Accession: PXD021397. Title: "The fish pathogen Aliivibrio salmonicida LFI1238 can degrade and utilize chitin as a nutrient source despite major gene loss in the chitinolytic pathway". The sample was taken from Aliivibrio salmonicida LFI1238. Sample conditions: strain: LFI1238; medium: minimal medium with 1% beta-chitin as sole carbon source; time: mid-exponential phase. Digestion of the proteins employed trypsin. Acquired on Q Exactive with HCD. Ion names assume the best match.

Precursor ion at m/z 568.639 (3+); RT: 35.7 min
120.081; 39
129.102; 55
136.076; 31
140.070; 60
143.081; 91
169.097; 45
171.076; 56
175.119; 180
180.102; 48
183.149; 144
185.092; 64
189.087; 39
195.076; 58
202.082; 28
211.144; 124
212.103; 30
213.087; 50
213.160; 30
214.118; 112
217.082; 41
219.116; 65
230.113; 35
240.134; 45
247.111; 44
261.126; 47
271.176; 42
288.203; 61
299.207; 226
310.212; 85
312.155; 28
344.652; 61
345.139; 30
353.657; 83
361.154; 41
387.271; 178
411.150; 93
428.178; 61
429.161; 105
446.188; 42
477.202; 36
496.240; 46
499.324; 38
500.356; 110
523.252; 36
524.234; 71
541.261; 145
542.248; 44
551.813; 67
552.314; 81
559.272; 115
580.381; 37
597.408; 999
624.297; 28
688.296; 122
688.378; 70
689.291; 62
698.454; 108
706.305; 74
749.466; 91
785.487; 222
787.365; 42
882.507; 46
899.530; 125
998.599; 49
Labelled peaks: 597.41: y5; 299.21: y5 2+; 785.49: y7; 175.12: y1; 387.27: y3; 541.26: b5-H2O; 183.15: internal-PI-CO; 899.53: y8; 211.14: internal-PI; 688.30: b6-H2O; 559.27: b5; 214.12: internal-VN; 500.36: y4; 698.45: y6; 429.16: b4-NH3; 310.21: internal-PIV; 706.31: b6; 219.12: internal-M[+15.9949]V-CO; 288.20: y2; 428.18: b4-H2O; 171.08: internal-ST-H2O; 213.09: b2-NH3; 998.60: y9; 261.13: internal-LM[+15.9949]; 882.51: y8-NH3; 542.25: b5-NH3; 247.11: internal-M[+15.9949]V; 271.18: y2-NH3; 446.19: b4; 787.37: b7-H2O; 217.08: internal-TD; 361.15: internal-M[+15.9949]VN; 189.09: internal-ST; 580.38: y5-NH3; 477.20: internal-DTLM[+15.9949]; 230.11: b2; 212.10: b2-H2O; 213.16: internal-IV; 345.14: b3; 202.08: internal-NS
Suggested sequence: QTDTLM[+15.9949]VNSTPIVIR
Est. probability: 99%
Modifications: oxidation on M6; Elemental formula: C72H126N20O25S; Calculated mass: 1702.8924 Da; Backbone bonds with an ion: 13 of 14; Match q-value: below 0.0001; Order not shown by the fragments: Q1-T2